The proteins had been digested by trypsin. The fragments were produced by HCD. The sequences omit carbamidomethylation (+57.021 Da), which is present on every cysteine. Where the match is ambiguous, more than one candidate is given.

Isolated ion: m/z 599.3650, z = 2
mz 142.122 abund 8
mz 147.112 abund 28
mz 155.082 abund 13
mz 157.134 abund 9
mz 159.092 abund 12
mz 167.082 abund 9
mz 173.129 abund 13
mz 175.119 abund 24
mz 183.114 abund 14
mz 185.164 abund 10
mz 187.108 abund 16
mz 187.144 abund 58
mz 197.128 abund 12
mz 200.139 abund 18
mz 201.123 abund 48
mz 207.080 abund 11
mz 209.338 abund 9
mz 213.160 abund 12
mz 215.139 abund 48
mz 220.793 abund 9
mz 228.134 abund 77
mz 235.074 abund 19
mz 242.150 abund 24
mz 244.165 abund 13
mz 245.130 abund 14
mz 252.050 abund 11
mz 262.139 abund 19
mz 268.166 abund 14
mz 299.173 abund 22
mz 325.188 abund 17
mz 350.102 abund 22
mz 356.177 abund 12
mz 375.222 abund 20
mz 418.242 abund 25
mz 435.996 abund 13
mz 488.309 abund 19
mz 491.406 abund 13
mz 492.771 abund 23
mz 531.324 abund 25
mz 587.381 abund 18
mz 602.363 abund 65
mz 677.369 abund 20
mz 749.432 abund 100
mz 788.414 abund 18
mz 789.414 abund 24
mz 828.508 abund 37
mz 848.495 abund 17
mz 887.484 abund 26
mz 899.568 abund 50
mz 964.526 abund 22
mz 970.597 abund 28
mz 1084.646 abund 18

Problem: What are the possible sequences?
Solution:
1. INAALQVILDK 0.99

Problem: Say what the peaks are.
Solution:
147.11,y1
200.14,a2
228.13,b2
262.14,y2
299.17,b3
375.22,y3
488.31,y4
587.38,y5
828.51,y7
899.57,y8
970.60,y9
1084.65,y10
Likely interfering peptide: M(ox)SDVFALSVGR [z=2] - y1 175.12, b2 235.07, b3 350.10, y4 418.24, y5 531.32, y6 602.36, y7 749.43, y8 848.50